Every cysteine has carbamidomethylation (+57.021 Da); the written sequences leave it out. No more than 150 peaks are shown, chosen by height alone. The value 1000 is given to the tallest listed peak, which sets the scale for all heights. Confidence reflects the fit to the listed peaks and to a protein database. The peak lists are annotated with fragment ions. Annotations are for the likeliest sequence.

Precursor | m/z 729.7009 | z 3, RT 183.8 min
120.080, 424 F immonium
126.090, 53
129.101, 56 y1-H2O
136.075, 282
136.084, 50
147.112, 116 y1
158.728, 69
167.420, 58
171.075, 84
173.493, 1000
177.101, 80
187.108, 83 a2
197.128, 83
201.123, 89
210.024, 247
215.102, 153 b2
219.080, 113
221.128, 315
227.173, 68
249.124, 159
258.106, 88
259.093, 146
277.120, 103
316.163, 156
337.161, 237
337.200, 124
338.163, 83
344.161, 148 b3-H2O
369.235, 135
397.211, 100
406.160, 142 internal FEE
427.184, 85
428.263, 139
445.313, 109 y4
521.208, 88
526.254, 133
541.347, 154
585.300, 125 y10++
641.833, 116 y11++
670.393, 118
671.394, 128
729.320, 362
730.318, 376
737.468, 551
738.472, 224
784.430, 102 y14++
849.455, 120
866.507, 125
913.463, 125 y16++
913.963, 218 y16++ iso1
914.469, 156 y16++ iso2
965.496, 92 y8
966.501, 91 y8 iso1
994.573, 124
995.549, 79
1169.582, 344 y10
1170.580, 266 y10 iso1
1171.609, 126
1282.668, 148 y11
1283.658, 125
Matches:
1. [+42.0106]-ATFEEVSVLGFEEFDKAVK (0.90)
PTMs: acetylation on the N-terminus | Formula: C101H151N21O33 | Calculated monoisotopic mass: 2186.0783 Da | Precursor mass error: +1.2 ppm | Explained intensity: 30% | Backbone bonds with an ion: 8 of 18 | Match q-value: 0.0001 | Organism: Mus musculus | Precursor neutral mass: 2186.081 Da | Residues the ladder does not order: A1-T2, V6-V8, G10-F11, E12-D15, K16-V18

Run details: The sample originates from Mus musculus. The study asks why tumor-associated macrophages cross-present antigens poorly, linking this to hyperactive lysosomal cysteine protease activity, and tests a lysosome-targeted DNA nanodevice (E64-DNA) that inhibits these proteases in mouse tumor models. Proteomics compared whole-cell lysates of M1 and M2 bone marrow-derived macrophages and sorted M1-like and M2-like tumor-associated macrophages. The peptides come from proteins digested with trypsin. Spectra were recorded on Orbitrap Fusion Lumos using HCD fragmentation.